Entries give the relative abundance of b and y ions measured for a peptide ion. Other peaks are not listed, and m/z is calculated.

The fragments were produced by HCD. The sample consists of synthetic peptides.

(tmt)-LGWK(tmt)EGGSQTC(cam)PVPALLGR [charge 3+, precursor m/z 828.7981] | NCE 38
175.119:57 [y1]
232.140:20 [y2]
313.703:3 [y6^2+]
343.254:53 [b1]
345.224:18 [y3]
400.276:37 [b2]
458.309:21 [y4]
472.310:23 [b4^2+]
529.346:14 [y5]
536.831:18 [b5^2+]
565.342:10 [b6^2+]
586.355:20 [b3]
593.853:16 [b7^2+]
626.398:100 [y6]
637.369:24 [b8^2+]
701.398:34 [b9^2+]
725.467:10 [y7]
751.922:19 [b10^2+]
822.520:66 [y8]
831.937:21 [b11^2+]
880.464:2 [b12^2+]
929.998:4 [b13^2+]
943.613:5 [b4]
950.020:2 [y16^2+]
982.550:24 [y9]
1070.585:2 [b16^2+]
1071.570:6 [y18^2+]
1083.598:19 [y10]
1129.677:2 [b6]
1186.698:3 [b7]
1211.656:5 [y11]
1298.688:5 [y12]
1355.710:6 [y13]
1401.789:3 [b9]
1412.731:19 [y14]
1502.837:2 [b10]
1541.774:8 [y15]

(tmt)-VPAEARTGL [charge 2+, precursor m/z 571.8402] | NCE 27
189.123:2 [y2]
290.171:4 [y3]
329.239:100 [b1]
407.725:2 [y8^2+]
427.258:12 [b6^2+]
477.782:4 [b7^2+]
497.328:1 [b3]
506.293:1 [b8^2+]
517.309:49 [y5]
626.371:39 [b4]
697.408:1 [b5]
717.389:1 [y7]
814.442:78 [y8]

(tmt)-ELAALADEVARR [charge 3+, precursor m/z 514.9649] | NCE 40
175.119:9 [y1]
201.632:17 [y3^2+]
251.166:26 [y4^2+]
315.688:39 [y5^2+]
331.220:7 [y2]
359.213:23 [b1]
402.257:3 [y3]
408.720:4 [y7^2+]
472.297:29 [b2]
501.326:5 [y4]
536.299:4 [y10^2+]
543.334:70 [b3]
592.841:10 [y11^2+]
614.371:100 [b4]
727.455:21 [b5]
798.492:5 [b6]
816.432:5 [y7]
913.519:19 [b7]
929.516:5 [y8]
1042.562:3 [b8]

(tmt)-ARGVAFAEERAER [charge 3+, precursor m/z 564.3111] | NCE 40
175.119:100 [y1]
229.158:7 [b2^2+]
257.669:4 [b3^2+]
266.154:35 [y4^2+]
301.207:9 [b1]
304.162:7 [y2]
307.203:3 [b4^2+]
330.675:92 [y5^2+]
342.721:7 [b5^2+]
375.199:26 [y3]
395.196:2 [y6^2+]
416.256:14 [b6^2+]
430.715:3 [y7^2+]
451.774:15 [b7^2+]
457.308:5 [b2]
504.249:12 [y8^2+]
516.295:25 [b8^2+]
531.300:4 [y4]
539.767:5 [y9^2+]
580.817:15 [b9^2+]
613.398:2 [b4]
617.812:14 [y11^2+]
658.867:9 [b10^2+]
660.342:4 [y5]
684.435:5 [b5]
694.386:3 [b11^2+]
695.863:2 [y12^2+]
758.907:35 [b12^2+]
831.504:3 [b6]
860.422:3 [y7]
902.541:3 [b7]
1031.583:11 [b8]
1078.528:3 [y9]
1160.626:2 [b9]

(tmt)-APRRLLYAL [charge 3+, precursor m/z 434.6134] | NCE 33
132.102:100 [y1]
203.139:48 [y2]
277.684:9 [b3^2+]
301.207:13 [b1]
355.735:22 [b4^2+]
412.277:9 [b5^2+]
468.819:26 [b6^2+]
501.316:9 [y8^2+]
550.351:52 [b7^2+]
585.869:30 [b8^2+]

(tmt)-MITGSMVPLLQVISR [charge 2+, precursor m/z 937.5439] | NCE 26
175.119:12 [y1]
262.151:6 [y2]
361.211:57 [b1]
375.235:8 [y3]
474.295:79 [b2]
575.342:38 [b3]
602.362:11 [y5]
715.446:5 [y6]
719.396:19 [b5]
828.530:4 [y7]
850.436:30 [b6]
925.583:91 [y8]
949.505:100 [b7]
1024.651:23 [y9]
1159.642:7 [b9]
1242.724:12 [y11]
1272.726:10 [b10]
1299.745:32 [y12]
1400.793:66 [y13]
1499.853:6 [b12]
1513.877:34 [y14]

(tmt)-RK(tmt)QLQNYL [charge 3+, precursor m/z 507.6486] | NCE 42
132.102:24 [y1]
295.165:10 [y2]
372.268:15 [b2^2+]
386.271:17 [b1]
436.298:14 [b3^2+]
492.840:27 [b4^2+]
556.869:55 [b5^2+]
613.890:100 [b6^2+]
695.422:5 [b7^2+]

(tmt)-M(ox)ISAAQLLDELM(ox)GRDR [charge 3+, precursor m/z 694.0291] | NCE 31
175.119:75 [y1]
382.198:25 [y6^2+]
446.719:100 [y7^2+]
648.359:25 [b4]
719.396:12 [b5]
847.455:25 [b6]
852.441:12 [y15^2+]
953.484:38 [b15^2+]
1188.650:25 [b9]

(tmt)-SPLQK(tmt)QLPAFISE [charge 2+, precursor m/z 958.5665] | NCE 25
235.092:3 [y2]
317.202:25 [b1]
495.245:2 [y4]
527.339:3 [b3]
570.861:11 [b6^2+]
627.403:63 [b7^2+]
655.398:3 [b4]
663.335:38 [y6]
675.929:5 [b8^2+]
711.448:29 [b9^2+]
776.419:6 [y7]
784.982:64 [b10^2+]
800.469:8 [y12^2+]
841.524:100 [b11^2+]
885.040:36 [b12^2+]
904.477:2 [y8]
1012.656:3 [b5]
1140.714:6 [b6]
1253.798:19 [b7]
1261.735:1 [y9]
1599.931:3 [y12]

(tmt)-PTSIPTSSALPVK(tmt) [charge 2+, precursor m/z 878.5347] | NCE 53
327.223:8 [b1]
376.276:67 [y1]
428.271:97 [b2]
475.344:11 [y2]
515.303:100 [b3]
516.319:21 [y8^2+]
572.397:23 [y3]
628.387:22 [b4]
685.481:2 [y4]
826.487:2 [b6]
913.519:1 [b7]

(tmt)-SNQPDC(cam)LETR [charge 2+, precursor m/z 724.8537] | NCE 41
175.119:69 [y1]
276.167:100 [y2]
317.202:23 [b1]
431.245:39 [b2]
518.293:8 [y4]
559.304:75 [b3]
678.324:84 [y5]
771.383:49 [b5]
793.351:3 [y6]
890.404:34 [y7]
931.414:28 [b6]
1018.462:4 [y8]
1044.498:7 [b7]
1132.505:8 [y9]
1173.541:9 [b8]

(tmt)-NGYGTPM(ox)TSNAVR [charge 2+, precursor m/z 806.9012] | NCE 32
175.119:88 [y1]
344.213:50 [b1]
401.235:25 [b2]
546.299:25 [y5]
564.298:38 [b3]
621.319:25 [b4]
722.367:100 [b5]
891.435:25 [y8]
1049.504:12 [y10]
1269.589:12 [y12]
1438.683:12 [b12]